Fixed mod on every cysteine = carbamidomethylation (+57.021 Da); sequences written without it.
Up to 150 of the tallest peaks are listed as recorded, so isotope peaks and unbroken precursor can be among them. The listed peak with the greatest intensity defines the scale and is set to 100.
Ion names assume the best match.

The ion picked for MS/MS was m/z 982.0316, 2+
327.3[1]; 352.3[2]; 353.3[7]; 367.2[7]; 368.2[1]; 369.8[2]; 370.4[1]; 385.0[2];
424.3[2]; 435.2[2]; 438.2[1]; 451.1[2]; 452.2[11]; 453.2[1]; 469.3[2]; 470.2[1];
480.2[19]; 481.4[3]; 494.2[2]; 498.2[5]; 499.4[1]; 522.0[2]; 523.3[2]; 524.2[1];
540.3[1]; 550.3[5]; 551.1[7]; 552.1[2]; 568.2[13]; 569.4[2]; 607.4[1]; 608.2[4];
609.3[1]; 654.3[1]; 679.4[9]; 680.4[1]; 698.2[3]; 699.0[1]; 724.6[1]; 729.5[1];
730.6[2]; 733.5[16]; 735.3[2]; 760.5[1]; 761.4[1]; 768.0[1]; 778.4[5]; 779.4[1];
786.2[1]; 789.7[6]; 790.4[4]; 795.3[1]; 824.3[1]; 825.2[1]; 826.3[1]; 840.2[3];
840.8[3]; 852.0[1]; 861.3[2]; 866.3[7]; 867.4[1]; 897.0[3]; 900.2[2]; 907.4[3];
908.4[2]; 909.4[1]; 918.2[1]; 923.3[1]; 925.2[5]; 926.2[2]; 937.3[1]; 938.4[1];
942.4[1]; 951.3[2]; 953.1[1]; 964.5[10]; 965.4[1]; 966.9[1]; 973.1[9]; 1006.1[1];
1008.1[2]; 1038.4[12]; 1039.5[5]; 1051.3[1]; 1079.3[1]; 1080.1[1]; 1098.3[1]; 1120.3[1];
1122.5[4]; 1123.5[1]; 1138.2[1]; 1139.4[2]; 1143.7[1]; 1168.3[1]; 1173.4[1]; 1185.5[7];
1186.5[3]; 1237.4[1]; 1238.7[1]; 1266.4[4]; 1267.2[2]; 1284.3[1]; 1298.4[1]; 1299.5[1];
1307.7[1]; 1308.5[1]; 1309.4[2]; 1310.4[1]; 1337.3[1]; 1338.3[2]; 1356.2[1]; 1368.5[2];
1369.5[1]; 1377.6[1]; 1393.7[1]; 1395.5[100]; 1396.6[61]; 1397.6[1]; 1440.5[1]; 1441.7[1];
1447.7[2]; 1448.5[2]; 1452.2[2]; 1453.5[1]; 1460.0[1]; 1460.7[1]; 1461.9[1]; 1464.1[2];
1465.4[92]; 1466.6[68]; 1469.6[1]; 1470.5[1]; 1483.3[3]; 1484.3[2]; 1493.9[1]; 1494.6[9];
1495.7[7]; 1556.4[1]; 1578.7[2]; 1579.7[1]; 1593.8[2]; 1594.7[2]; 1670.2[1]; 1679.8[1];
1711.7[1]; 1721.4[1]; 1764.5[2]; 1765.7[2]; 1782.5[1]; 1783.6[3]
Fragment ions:
* 608.2 = y4
* 679.4 = y5
* 778.4 = y6
* 907.4 = y7
* 1122.5 = y9
* 1465.4 = y12
* 733.5 = y12^2+
* 1578.7 = y13
* 789.7 = y13^2+
* 897.0 = y15^2+
* 498.2 = b5
* 1185.5 = b11
* 1447.7 = y12-H2O
* 367.2 = b4-H2O
* 1038.4 = b10-H2O
* 480.2 = y3 or b5-H2O
* 973.1 = p-H2O^2+
* 368.2 = b4-H2O 13C
* 609.3 = y4 13C
* 680.4 = y5 13C
* 779.4 = y6 13C
* 908.4 = y7 13C
* 1123.5 = y9 13C
* 1186.5 = b11 13C
* 1448.5 = y12-H2O 13C
* 1466.6 = y12 13C
* 1579.7 = y13 13C
Peptide call: GLLTIPMDNTEVAQWLR(+6) [0.99]
Mods: a heavy SILAC label on R17
Share of listed intensity explained: 42%
Backbone bonds with an ion: 8 of 16
Protein's organism: Mus musculus
Observed mass: 1962.049 Da

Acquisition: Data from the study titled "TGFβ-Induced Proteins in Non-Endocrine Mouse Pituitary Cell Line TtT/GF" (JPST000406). Source species: Mus musculus. Recorded for this sample: strain: TtT/GF; material: cultured cells; silac mix: vehicle (light) and SB431542 TGFβ receptor I inhibitor (heavy); fraction: fraction 3. Enzymatic digestion was performed using trypsin. Data acquired on LTQ Orbitrap. MS2 resolution: low (0.5 m/z tolerance).